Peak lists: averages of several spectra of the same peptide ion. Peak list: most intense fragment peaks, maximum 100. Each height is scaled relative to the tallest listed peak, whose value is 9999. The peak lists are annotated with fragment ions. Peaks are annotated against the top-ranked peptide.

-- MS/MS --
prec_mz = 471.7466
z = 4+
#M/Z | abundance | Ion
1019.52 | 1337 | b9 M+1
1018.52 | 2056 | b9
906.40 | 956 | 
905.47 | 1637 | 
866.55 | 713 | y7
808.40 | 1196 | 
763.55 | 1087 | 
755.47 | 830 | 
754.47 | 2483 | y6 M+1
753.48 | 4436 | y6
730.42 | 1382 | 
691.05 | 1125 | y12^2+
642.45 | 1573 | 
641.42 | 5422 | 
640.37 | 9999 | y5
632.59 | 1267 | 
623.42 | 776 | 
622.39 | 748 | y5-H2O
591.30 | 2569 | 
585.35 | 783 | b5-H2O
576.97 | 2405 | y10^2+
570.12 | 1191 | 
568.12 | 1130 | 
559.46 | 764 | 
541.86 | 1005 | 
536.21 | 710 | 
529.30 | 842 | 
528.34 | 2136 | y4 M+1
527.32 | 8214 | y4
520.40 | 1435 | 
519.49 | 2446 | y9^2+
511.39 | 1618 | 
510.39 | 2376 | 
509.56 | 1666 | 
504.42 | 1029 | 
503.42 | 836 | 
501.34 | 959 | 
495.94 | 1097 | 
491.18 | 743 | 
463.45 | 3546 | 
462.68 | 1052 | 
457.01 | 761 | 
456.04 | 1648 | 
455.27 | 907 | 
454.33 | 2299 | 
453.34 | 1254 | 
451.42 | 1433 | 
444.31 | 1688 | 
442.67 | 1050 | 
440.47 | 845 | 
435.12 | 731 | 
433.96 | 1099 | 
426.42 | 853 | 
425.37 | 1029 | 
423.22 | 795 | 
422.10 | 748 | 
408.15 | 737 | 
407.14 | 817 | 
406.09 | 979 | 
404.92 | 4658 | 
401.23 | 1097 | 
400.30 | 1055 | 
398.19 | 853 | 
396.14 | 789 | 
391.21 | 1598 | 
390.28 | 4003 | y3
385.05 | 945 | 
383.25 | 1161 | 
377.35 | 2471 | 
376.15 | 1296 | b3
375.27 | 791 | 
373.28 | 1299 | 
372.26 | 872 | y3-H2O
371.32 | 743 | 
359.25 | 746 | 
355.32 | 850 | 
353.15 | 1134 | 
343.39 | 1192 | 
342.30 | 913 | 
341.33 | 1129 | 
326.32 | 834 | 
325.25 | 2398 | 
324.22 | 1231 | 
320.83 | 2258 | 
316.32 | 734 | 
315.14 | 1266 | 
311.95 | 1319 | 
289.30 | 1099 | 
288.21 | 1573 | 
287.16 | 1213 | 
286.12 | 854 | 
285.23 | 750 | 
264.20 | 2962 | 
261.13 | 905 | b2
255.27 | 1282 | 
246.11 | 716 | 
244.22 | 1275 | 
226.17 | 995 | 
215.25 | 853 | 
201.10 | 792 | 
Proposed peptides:
1. LM[Oxidation]DKVEN[Deamidated]GNIILHTNR, 75%
2. LM[Oxidation]DKVENGN[Deamidated]IILHTNR, 20%
These differ only in where the modification sits.
Protein match: Thioredoxin reductase (trxB, P0A9P4); Residues: 191-206; Organism: Escherichia coli

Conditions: Organism(s): Escherichia coli. Fragmentation mode: HCD. Fragment m/z values are accurate only to about 0.5.